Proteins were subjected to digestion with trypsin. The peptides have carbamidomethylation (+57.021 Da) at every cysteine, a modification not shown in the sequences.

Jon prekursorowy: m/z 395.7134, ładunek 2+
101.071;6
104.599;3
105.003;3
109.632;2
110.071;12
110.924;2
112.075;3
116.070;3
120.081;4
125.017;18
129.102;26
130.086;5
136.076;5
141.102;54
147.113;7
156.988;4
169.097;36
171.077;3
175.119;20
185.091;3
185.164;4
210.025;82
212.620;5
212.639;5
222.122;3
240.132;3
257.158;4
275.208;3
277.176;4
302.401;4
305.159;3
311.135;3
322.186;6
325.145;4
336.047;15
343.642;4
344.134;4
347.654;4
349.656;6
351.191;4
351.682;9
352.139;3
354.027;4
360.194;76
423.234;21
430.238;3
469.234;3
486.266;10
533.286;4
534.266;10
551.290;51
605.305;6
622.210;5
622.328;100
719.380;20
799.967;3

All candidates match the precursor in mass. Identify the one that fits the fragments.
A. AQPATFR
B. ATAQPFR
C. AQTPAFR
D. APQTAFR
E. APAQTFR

Choose E, APAQTFR. b and y ions matched: 6 for A, 5 for B, 5 for C, 7 for D and 10 for E.

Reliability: 99%
Assigned peaks: 101.071 -> Q immonium, 120.081 -> F immonium, 141.102 -> a2, 169.097 -> b2, 175.119 -> y1, 222.122 -> b3-H2O, 240.132 -> b3, 305.159 -> y2-NH3, 322.186 -> y2, 351.191 -> y6-H2O²⁺, 351.682 -> y6-NH3²⁺, 360.194 -> y6²⁺, 423.234 -> y3, 469.234 -> b5, 533.286 -> y4-H2O, 534.266 -> y4-NH3, 551.290 -> y4, 605.305 -> y5-NH3, 622.328 -> y5, 719.380 -> y6